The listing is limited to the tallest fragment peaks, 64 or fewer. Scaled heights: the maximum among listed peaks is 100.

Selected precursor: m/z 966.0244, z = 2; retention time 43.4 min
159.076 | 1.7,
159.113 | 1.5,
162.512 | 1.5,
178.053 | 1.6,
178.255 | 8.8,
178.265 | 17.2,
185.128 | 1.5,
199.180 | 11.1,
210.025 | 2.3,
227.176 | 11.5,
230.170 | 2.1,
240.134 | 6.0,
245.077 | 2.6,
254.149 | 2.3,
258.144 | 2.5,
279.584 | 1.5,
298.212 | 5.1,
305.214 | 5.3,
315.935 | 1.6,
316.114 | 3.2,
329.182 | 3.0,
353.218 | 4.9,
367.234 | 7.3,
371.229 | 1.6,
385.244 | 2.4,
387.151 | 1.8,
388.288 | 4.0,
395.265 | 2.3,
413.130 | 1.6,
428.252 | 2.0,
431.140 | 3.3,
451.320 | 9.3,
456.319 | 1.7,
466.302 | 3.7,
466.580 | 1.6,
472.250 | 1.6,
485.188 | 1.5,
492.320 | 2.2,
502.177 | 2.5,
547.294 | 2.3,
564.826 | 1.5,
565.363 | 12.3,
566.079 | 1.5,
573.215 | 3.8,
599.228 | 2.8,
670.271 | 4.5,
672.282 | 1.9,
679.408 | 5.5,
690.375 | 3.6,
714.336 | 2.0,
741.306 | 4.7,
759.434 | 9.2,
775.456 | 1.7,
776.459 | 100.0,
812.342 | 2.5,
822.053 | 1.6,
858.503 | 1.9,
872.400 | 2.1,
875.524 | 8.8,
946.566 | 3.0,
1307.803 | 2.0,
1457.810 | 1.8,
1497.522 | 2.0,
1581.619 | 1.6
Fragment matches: 451.320 [y1], 565.363 [y2], 679.408 [y3], 776.459 [y4], 875.524 [y5], 946.566 [y6], 227.176 [b2], 298.212 [b3], 385.244 [b4], 759.434 [y4-NH3], 858.503 [y5-NH3], 564.826 [y8-H2O++], 367.234 [b4-H2O], 466.302 [b5-H2O], 199.180 [a2], 159.076 [int. AS], 185.128 [int. IA], 240.134 [int. ASV-H2O], 245.077 [int. DE], 258.144 [int. ASV], 316.114 [int. DEA], 329.182 [int. ASVA], 371.229 [int. IASV], 387.151 [int. DEAA], 431.140 [int. ADDE], 305.214 [intact tag]
Candidate: LIASVADDEAAVPNNK[TMTpro]
Estimated confidence: 99%
Modified residues: a TMTpro tag on K16 | Calculated mass: 1930.0332 Da | Share of listed intensity explained: 67% | Organism: Mus musculus

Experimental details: Species sampled: Mus musculus. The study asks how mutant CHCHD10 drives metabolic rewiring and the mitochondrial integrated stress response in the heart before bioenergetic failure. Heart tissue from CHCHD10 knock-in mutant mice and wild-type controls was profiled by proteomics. The digestion used trypsin. The instrument in this experiment was Orbitrap Fusion Lumos; ions were fragmented by HCD.